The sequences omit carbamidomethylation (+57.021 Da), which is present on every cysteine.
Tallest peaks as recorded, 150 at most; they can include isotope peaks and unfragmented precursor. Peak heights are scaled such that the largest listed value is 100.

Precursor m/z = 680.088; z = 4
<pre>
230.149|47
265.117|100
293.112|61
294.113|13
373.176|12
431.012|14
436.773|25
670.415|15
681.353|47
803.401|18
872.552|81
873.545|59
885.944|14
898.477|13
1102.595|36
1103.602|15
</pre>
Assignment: YEETDGEVGHEWKEGVPTLVLTTK - 60%; or something unlisted - 40%
Measured neutral mass: 2716.323 Da
Ions assigned: 872.552: y8, 436.773: y8 2+, 293.112: b2, 230.149: y2-H2O, 265.117: a2, 294.113: b2 iso1

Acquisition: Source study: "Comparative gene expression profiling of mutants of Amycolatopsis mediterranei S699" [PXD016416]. Source species: Amycolatopsis mediterranei S699. The sample: material: cells. Enzyme used for proteolysis: trypsin. The mass spectrometer used for acquisition was Q Exactive.